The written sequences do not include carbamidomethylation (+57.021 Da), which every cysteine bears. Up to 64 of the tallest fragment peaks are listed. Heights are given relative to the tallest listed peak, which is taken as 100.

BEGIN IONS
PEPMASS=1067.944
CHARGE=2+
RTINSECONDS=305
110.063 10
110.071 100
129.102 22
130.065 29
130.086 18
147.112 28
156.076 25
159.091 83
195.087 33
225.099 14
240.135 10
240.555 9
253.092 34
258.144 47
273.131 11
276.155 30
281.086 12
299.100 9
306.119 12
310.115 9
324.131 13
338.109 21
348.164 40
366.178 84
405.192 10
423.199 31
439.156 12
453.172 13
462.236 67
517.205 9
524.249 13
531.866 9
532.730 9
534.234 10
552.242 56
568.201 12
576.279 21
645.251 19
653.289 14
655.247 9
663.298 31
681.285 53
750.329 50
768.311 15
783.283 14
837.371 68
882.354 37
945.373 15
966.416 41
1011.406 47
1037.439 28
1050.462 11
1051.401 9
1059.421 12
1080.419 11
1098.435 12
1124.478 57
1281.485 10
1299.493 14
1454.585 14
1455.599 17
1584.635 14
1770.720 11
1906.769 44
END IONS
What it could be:
#1 LDHGEESNESAESSSNWEK (99%)
Formula: C86H127N25O39; Calculated monoisotopic mass: 2133.8723 Da; Intensity explained: 84%; Bond coverage: 17 of 18; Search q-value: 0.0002
Ions assigned:
y1 +K: 147.112
y2 +E: 276.155
y3 +W: 462.236
y4 +N: 576.279
y5 +S: 663.298
y6 +S: 750.329
y7 +S: 837.371
y8 +E: 966.416
y9 +A: 1037.439
y10 +S: 1124.478
y13 +SNE: 1454.585
y17: 1906.769
b3 +LDH: 366.178
b4 +G: 423.199
b5 +E: 552.242
b6 +E: 681.285
b7 +S: 768.311
b8 +N: 882.354
b9 +E: 1011.406
b10 +S: 1098.435
y1-H2O: 129.102
y1-NH3: 130.086
y2-H2O: 258.144
y17-NH3^2: 945.373
b3-H2O: 348.164
b4-H2O: 405.192
b5-H2O: 534.234
b10-H2O: 1080.419
b12-NH3: 1281.485
a5: 524.249
a6: 653.289
precursor-NH3^2: 1059.421
internal HG: 195.087
internal DH-CO: 225.099
internal DH: 253.092
internal HGE-H2O: 306.119
internal DHG: 310.115
internal HGE: 324.131
internal DHGE: 439.156
internal HGEE: 453.172
internal SNWE: 517.205
imm H: 110.071
imm W: 159.091
y13 13C: 1455.599

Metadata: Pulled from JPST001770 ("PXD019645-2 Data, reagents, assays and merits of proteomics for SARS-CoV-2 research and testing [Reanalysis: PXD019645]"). enzyme=trypsin. Spectra were acquired on Orbitrap Fusion Lumos.